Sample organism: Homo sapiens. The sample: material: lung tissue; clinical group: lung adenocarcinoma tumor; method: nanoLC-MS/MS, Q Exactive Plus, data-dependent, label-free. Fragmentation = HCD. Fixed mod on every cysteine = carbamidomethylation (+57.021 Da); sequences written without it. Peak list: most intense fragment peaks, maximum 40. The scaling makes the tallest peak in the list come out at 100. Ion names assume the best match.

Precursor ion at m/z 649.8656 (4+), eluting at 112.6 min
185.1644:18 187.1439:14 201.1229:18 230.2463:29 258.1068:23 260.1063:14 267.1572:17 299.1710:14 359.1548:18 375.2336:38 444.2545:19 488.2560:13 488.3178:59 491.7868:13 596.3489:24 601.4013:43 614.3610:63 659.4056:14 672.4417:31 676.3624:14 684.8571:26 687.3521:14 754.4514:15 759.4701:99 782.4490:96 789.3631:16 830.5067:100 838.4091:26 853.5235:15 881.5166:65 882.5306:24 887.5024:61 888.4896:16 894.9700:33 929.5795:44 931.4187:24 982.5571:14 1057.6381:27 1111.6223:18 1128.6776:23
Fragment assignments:
m/z 830.5067: y8
m/z 759.4701: y7
m/z 782.4490: b8
m/z 881.5166: b9
m/z 614.3610: b6
m/z 488.3178: y4
m/z 929.5795: y9
m/z 601.4013: y5
m/z 375.2336: y3
m/z 672.4417: y6
m/z 1057.6381: y10
m/z 684.8571: b13^2+
m/z 596.3489: b6-18
m/z 1128.6776: y11
m/z 258.1068: internal EQ
m/z 359.1548: internal TEQ
m/z 201.1229: internal LS
m/z 853.5235: a9
m/z 754.4514: a8
m/z 982.5571: b10
m/z 299.1710: b6-17^2+
m/z 491.7868: b10^2+
Best candidate: RAVLSSPAVTEQEVAQVASAILSLR isolated at M+1, probability 0.90
Calculated mass: 2594.4392 Da | Bonds covered: 14 of 24 | Observed mass: 2595.433 Da (M+1 peak)